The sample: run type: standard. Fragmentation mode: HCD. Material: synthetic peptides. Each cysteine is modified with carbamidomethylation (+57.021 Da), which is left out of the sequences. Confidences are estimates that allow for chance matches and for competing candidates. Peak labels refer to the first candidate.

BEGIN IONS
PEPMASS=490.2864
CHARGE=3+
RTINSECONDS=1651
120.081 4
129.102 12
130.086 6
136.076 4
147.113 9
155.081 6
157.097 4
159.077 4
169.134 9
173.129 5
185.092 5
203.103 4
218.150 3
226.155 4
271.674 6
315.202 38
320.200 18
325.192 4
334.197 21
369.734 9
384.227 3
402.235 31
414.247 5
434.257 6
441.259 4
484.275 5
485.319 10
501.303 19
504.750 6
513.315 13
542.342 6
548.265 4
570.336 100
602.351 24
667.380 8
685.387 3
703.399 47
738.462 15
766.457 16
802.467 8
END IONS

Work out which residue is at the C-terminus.
Lysine, K.

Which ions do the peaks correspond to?
570.336 -> b6, 703.399 -> y7, 315.202 -> y3, 402.235 -> y4, 602.351 -> y6, 334.197 -> b7++, 501.303 -> y5, 766.457 -> b8, 738.462 -> a8, 513.315 -> b5, 129.102 -> y1-H2O, 485.319 -> a5, 147.113 -> y1, 802.467 -> y8, 542.342 -> a6, 155.081 -> internal-GP, 130.086 -> y1-NH3, 434.257 -> b9++, 185.092 -> internal-SP, 414.247 -> b4, 441.259 -> y9-H2O++, 157.097 -> internal-GV, 325.192 -> b7-H2O++, 203.103 -> internal-TT, 218.150 -> y2, 384.227 -> y4-H2O, 685.387 -> y7-H2O

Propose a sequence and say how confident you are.
SRLGVGPVTTVSPAK (high, 99%)

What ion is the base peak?
m/z 570.336 is labelled b6, which refers to the first 6 residues (SRLGVG), charge 1+.

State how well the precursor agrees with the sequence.
The deviation from the calculated m/z of 490.2876 is -2.4 ppm.

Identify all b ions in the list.
b4, b5, b6, b7, b8 and b9.